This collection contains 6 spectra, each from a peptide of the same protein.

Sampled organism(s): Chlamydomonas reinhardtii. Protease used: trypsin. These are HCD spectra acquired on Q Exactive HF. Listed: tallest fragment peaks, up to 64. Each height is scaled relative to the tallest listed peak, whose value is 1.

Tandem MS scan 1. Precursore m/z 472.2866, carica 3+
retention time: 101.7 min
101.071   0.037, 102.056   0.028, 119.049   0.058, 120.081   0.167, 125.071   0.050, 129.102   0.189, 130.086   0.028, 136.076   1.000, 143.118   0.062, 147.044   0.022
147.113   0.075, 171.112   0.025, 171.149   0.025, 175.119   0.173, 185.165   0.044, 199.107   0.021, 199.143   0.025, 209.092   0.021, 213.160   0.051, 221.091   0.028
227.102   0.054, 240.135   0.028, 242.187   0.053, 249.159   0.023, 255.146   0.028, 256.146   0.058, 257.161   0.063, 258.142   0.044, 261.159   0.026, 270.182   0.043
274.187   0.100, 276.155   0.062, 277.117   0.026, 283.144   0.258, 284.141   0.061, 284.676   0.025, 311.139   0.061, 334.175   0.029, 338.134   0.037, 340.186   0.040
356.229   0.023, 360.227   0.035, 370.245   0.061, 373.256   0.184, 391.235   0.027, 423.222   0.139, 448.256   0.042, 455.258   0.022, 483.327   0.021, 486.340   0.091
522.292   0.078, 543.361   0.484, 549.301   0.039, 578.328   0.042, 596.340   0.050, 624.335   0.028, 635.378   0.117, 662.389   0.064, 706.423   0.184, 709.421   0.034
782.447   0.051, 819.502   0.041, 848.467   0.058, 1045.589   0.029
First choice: LKQPELYGLVVR [99%]
Annotated peaks: y1 (175.12) | y2 (274.19) | y3 (373.26) | y4 (486.34) | y5 (543.36) | y6 (706.42) | y7 (819.50) | b2 (242.19) | b3 (370.25) | b5 (596.34) | b6 (709.42) | y2-NH3 (257.16) | y3-NH3 (356.23) | b5-H2O (578.33) | int. GL-CO (143.12) | int. GL (171.11) | int. VV-CO (171.15) | int. LV-CO (185.17) | int. PE-CO (199.11) | int. VV (199.14) | int. PE-H2O (209.09) | int. LV (213.16) | int. YG (221.09) | int. PE (227.10) | int. GLV (270.18) | int. LYG (334.18) | int. PEL (340.19) | imm. Q (101.07) | imm. E (102.06) | imm. Y (136.08)

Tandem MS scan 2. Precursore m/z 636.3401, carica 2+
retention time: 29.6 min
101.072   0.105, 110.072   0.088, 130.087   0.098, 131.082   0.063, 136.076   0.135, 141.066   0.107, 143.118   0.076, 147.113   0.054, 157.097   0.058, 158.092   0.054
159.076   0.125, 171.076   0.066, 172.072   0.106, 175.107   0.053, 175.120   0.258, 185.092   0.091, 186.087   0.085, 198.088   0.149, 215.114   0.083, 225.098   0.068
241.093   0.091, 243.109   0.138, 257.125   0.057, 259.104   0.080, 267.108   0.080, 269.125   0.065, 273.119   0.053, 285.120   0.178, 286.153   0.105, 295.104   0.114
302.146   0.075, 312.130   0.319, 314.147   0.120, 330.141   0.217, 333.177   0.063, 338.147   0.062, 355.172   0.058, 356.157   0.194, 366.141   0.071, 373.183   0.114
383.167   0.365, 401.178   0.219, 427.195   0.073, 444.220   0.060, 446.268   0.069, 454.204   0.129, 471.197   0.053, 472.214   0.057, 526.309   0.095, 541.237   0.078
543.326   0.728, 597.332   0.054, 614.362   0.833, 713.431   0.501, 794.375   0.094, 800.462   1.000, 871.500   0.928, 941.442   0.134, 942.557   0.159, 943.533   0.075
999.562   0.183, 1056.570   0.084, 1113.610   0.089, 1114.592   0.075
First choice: ASGGGAASVAPSALR [99%]
Annotated peaks: y1 (175.12) | y4 (446.27) | y5 (543.33) | y6 (614.36) | y7 (713.43) | y8 (800.46) | y9 (871.50) | y11 (999.56) | y12 (1056.57) | y13 (1113.61) | b2 (159.08) | b4 (273.12) | b5 (330.14) | b6 (401.18) | b7 (472.21) | y1-NH3 (158.09) | y6-NH3 (597.33) | b2-H2O (141.07) | b3-H2O (198.09) | b5-H2O (312.13) | b6-H2O (383.17) | b7-H2O (454.20) | b8-H2O (541.24) | a2 (131.08) | a5 (302.15) | a6 (373.18) | a7 (444.22) | int. PS-CO (157.10) | int. GGG (172.07) | int. PS (185.09) | int. GGA (186.09) | int. GGGA (243.11) | int. GGAA (257.13) | int. SGGG (259.10)

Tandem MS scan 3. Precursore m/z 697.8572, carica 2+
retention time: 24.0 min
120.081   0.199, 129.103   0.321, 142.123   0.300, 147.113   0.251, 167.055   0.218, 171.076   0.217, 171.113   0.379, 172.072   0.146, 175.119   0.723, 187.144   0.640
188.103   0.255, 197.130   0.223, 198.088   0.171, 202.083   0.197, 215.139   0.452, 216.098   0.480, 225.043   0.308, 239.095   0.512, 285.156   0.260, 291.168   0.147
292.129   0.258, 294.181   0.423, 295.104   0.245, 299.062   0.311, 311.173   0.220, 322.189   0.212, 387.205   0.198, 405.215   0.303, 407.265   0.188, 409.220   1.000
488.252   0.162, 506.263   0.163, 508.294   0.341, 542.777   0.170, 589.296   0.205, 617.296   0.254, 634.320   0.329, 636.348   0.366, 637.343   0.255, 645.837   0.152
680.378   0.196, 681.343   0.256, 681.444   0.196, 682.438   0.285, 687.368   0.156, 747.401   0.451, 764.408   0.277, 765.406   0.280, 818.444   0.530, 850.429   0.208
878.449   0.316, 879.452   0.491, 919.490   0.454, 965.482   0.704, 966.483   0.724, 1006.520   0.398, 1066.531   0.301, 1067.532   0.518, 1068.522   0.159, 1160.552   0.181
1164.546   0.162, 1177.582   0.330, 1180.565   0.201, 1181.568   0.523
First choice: LTNTSNQQVSFR [99%]
Annotated peaks: y1 (175.12) | y2 (322.19) | y3 (409.22) | y4 (508.29) | y5 (636.35) | y6 (764.41) | y7 (878.45) | y8 (965.48) | y9 (1066.53) | y10 (1180.57) | b2 (215.14) | b2-H2O (197.13) | b3-H2O (311.17) | a2 (187.14) | imm. F (120.08) | y8 13C (966.48)

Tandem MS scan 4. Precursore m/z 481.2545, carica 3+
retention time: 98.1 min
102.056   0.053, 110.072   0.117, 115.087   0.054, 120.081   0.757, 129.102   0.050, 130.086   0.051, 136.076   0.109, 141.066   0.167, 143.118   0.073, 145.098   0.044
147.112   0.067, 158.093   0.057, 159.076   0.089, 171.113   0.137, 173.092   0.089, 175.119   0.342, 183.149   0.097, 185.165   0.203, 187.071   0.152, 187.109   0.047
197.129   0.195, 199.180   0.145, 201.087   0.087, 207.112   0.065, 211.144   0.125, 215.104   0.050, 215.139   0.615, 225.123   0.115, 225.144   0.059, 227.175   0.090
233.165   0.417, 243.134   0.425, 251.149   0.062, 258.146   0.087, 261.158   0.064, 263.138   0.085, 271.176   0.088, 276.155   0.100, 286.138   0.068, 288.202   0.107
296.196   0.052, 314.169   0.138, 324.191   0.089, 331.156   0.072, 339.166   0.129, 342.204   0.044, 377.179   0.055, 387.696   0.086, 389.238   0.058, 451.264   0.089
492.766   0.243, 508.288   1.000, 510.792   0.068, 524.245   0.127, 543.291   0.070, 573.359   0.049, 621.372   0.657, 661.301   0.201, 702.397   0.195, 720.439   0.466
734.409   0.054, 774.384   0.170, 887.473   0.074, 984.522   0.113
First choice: ADVATPLLHFSDR [99%]
Annotated peaks: y1 (175.12) | y3 (377.18) | y4 (524.25) | y5 (661.30) | y5++ (331.16) | y6 (774.38) | y6++ (387.70) | y7 (887.47) | y8 (984.52) | y8++ (492.77) | y9++ (543.29) | b2 (187.07) | b3 (286.14) | y1-NH3 (158.09) | b4-H2O (339.17) | a2 (159.08) | a3 (258.15) | imm. H (110.07) | imm. F (120.08)

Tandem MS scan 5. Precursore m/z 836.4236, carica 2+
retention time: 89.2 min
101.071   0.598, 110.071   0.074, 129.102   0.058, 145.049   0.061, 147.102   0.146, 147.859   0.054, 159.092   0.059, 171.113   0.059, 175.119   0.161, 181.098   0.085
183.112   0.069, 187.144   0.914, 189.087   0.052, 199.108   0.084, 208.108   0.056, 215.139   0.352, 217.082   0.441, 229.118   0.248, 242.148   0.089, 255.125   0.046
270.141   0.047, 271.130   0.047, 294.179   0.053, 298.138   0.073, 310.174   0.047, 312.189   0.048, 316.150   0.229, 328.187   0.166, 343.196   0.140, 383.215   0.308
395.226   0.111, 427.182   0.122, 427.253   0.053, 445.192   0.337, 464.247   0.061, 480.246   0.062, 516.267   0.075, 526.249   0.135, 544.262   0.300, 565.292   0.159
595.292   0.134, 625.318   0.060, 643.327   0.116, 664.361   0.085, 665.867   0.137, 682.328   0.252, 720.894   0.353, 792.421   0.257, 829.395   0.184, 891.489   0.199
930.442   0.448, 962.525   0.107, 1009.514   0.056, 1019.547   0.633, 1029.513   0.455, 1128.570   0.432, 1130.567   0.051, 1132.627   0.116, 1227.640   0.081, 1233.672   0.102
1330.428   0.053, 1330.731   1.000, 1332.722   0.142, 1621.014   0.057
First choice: SEVEVVVTFSPDHAR [99%]
Annotated peaks: y1 (175.12) | y3 (383.22) | y5 (595.29) | y6 (682.33) | y7 (829.40) | y8 (930.44) | y9 (1029.51) | y10 (1128.57) | y11 (1227.64) | b2 (217.08) | b3 (316.15) | b4 (445.19) | b5 (544.26) | b6 (643.33) | b3-H2O (298.14) | b4-H2O (427.18) | b5-H2O (526.25) | b6-H2O (625.32) | a2 (189.09) | a5 (516.27) | int. VEV-H2O (310.17) | int. VEV (328.19) | int. VEVV (427.25) | imm. H (110.07)

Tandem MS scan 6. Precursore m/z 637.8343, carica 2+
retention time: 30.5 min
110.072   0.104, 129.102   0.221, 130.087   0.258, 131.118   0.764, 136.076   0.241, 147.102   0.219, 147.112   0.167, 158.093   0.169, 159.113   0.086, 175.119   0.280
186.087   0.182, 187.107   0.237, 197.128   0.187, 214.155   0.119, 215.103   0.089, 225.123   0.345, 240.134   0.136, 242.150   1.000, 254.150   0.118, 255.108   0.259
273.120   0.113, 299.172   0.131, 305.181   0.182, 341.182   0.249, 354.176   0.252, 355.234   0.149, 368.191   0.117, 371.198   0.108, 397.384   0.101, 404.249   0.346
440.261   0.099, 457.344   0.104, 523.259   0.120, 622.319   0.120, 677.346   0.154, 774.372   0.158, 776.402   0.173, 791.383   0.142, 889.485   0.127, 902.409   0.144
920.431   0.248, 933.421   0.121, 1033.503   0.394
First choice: LQLENTGDVGTK [99%]
Annotated peaks: y1 (147.11) | y3 (305.18) | y4 (404.25) | y7 (677.35) | y8 (791.38) | y9 (920.43) | y10 (1033.50) | b2 (242.15) | b3 (355.23) | y1-H2O (129.10) | y1-NH3 (130.09) | y9-H2O (902.41) | b2-NH3 (225.12) | a2 (214.16) | int. DV-CO (187.11) | int. DV (215.10) | int. NTG-H2O (255.11) | int. NTG (273.12)

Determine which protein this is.
Uncharacterized protein (CHLRE_01g025400v5, A0A2K3E6E5).